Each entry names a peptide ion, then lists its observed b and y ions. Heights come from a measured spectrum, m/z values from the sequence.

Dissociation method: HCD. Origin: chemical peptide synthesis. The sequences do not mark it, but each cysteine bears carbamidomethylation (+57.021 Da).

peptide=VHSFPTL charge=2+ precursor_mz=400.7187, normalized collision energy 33
132.102, Intensität 699 <y1>
233.150, Intensität 180 <y2>
237.135, Intensität 999 <b2>
324.167, Intensität 579 <b3>
330.202, Intensität 40 <y3>
335.171, Intensität 20 <b6 2+>
471.235, Intensität 699 <b4>
568.288, Intensität 20 <b5>
669.336, Intensität 40 <b6>

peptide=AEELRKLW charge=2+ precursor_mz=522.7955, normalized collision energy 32
201.087, Intensität 420 <b2>
205.097, Intensität 999 <y1>
318.181, Intensität 210 <y2>
330.130, Intensität 100 <b3>
420.751, Intensität 370 <b7 2+>
422.756, Intensität 260 <y6 2+>
446.276, Intensität 60 <y3>
487.277, Intensität 250 <y7 2+>
599.315, Intensität 80 <b5>
602.377, Intensität 190 <y4>
715.461, Intensität 310 <y5>
727.410, Intensität 549 <b6>
840.494, Intensität 450 <b7>
844.504, Intensität 689 <y6>
973.547, Intensität 130 <y7>

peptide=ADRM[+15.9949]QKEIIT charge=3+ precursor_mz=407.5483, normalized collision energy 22
120.066, Intensität 430 <y1>
233.150, Intensität 20 <y2>
373.684, Intensität 30 <b6 2+>
438.206, Intensität 130 <b7 2+>
490.208, Intensität 10 <b4>
494.748, Intensität 999 <b8 2+>
551.290, Intensität 659 <b9 2+>
618.266, Intensität 80 <b5>
746.361, Intensität 30 <b6>
875.404, Intensität 30 <b7>
988.488, Intensität 20 <b8>

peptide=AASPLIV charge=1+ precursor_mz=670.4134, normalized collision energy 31
143.081, Intensität 60 <b2>
230.114, Intensität 170 <b3>
231.170, Intensität 480 <y2>
327.166, Intensität 230 <b4>
344.254, Intensität 40 <y3>
440.250, Intensität 999 <b5>
441.307, Intensität 829 <y4>
528.339, Intensität 100 <y5>
553.334, Intensität 300 <b6>

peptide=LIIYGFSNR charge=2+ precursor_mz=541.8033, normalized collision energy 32
175.119, Intensität 50 <y1>
227.175, Intensität 549 <b2>
289.162, Intensität 20 <y2>
340.259, Intensität 70 <b3>
372.177, Intensität 10 <y6 2+>
376.194, Intensität 50 <y3>
523.262, Intensität 70 <y4>
580.284, Intensität 509 <y5>
743.347, Intensität 809 <y6>
856.431, Intensität 999 <y7>
969.515, Intensität 60 <y8>

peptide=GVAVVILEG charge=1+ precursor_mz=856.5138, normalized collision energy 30
157.097, Intensität 40 <b2>
205.082, Intensität 40 <y2>
228.134, Intensität 400 <b3>
318.166, Intensität 80 <y3>
327.203, Intensität 999 <b4>
426.271, Intensität 639 <b5>
431.250, Intensität 20 <y4>
539.355, Intensität 380 <b6>
652.439, Intensität 70 <b7>
781.482, Intensität 10 <b8>

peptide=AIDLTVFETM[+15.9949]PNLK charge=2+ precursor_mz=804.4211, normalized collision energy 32
147.113, Intensität 60 <y1>
185.128, Intensität 280 <b2>
260.197, Intensität 60 <y2>
300.155, Intensität 999 <b3>
374.240, Intensität 30 <y3>
413.239, Intensität 80 <b4>
471.293, Intensität 889 <y4>
498.247, Intensität 10 <y8 2+>
514.287, Intensität 120 <b5>
613.356, Intensität 30 <b6>
618.328, Intensität 110 <y5>
719.376, Intensität 210 <y6>
848.418, Intensität 180 <y7>
995.487, Intensität 500 <y8>
1094.555, Intensität 200 <y9>
1195.603, Intensität 160 <y10>
1308.687, Intensität 20 <y11>
1423.714, Intensität 50 <y12>

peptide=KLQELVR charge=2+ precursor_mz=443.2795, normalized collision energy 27
175.119, Intensität 216 <y1>
242.186, Intensität 124 <b2>
274.187, Intensität 51 <y2>
322.690, Intensität 21 <y5 2+>
370.245, Intensität 62 <b3>
379.232, Intensität 31 <y6 2+>
387.271, Intensität 134 <y3>
499.287, Intensität 31 <b4>
516.314, Intensität 268 <y4>
612.372, Intensität 31 <b5>
644.373, Intensität 999 <y5>
711.440, Intensität 41 <b6>
757.457, Intensität 813 <y6>

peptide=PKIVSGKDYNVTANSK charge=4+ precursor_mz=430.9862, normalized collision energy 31
147.113, Intensität 100 <y1>
219.657, Intensität 10 <b4 2+>
226.155, Intensität 230 <b2>
234.145, Intensität 240 <y2>
260.640, Intensität 60 <y5 2+>
310.174, Intensität 20 <y6 2+>
339.239, Intensität 140 <b3>
348.188, Intensität 270 <y3>
368.201, Intensität 40 <b10 3+>
401.224, Intensität 30 <b11 3+>
413.245, Intensität 40 <b8 2+>
419.225, Intensität 669 <y4>
434.907, Intensität 30 <b12 3+>
438.307, Intensität 100 <b4>
494.777, Intensität 150 <b9 2+>
520.273, Intensität 999 <y5>
525.340, Intensität 40 <b5>
551.798, Intensität 330 <b10 2+>
582.361, Intensität 20 <b6>
601.332, Intensität 60 <b11 2+>
619.341, Intensität 80 <y6>
642.315, Intensität 20 <y12 2+>
710.456, Intensität 20 <b7>
825.483, Intensität 10 <b8>
988.546, Intensität 20 <b9>

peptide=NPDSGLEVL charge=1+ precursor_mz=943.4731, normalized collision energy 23
212.103, Intensität 30 <b2>
327.130, Intensität 30 <b3>
414.162, Intensität 100 <b4>
471.183, Intensität 60 <b5>
584.267, Intensität 280 <b6>
617.350, Intensität 40 <y6>
713.310, Intensität 729 <b7>
812.378, Intensität 999 <b8>
829.430, Intensität 190 <y8>

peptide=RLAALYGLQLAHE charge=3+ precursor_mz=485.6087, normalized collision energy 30
285.119, Intensität 380 <y2>
341.230, Intensität 20 <b3>
344.711, Intensität 30 <b6 2+>
355.695, Intensität 30 <y6 2+>
356.156, Intensität 220 <y3>
373.221, Intensität 40 <b7 2+>
412.267, Intensität 360 <b4>
465.738, Intensität 30 <y8 2+>
469.241, Intensität 240 <y4>
525.351, Intensität 999 <b5>
597.299, Intensität 250 <y5>
688.414, Intensität 160 <b6>
710.383, Intensität 100 <y6>
745.436, Intensität 649 <b7>
767.405, Intensität 300 <y7>
858.520, Intensität 80 <b8>
930.468, Intensität 60 <y8>
986.578, Intensität 20 <b9>

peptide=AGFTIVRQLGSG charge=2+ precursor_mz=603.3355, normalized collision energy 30
129.066, Intensität 40 <b2>
163.071, Intensität 250 <y2>
220.093, Intensität 130 <y3>
276.134, Intensität 300 <b3>
373.221, Intensität 50 <b7 2+>
377.182, Intensität 240 <b4>
437.251, Intensität 70 <b8 2+>
490.266, Intensität 70 <b5>
617.337, Intensität 440 <y6>
716.405, Intensität 999 <y7>
745.436, Intensität 110 <b7>
829.489, Intensität 529 <y8>
873.494, Intensität 180 <b8>
930.537, Intensität 609 <y9>
986.578, Intensität 200 <b9>
1043.600, Intensität 170 <b10>

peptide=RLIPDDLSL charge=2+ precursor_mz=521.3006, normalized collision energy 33
132.102, Intensität 180 <y1>
219.134, Intensität 310 <y2>
270.192, Intensität 20 <b2>
383.277, Intensität 230 <b3>
455.753, Intensität 30 <b8 2+>
595.356, Intensität 80 <b5>
659.325, Intensität 30 <y6>
710.383, Intensität 999 <b6>
823.467, Intensität 370 <b7>
910.499, Intensität 150 <b8>

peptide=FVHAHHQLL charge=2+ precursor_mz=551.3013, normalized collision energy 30
132.102, Intensität 130 <y1>
245.186, Intensität 110 <y2>
247.144, Intensität 50 <b2>
365.183, Intensität 70 <b6 2+>
373.245, Intensität 50 <y3>
384.203, Intensität 220 <b3>
428.233, Intensität 609 <y7 2+>
429.212, Intensität 999 <b7 2+>
455.240, Intensität 70 <b4>
477.767, Intensität 110 <y8 2+>
485.754, Intensität 470 <b8 2+>
510.303, Intensität 170 <y4>
592.299, Intensität 130 <b5>
647.362, Intensität 80 <y5>
718.399, Intensität 150 <y6>
729.358, Intensität 220 <b6>
855.458, Intensität 180 <y7>
857.417, Intensität 100 <b7>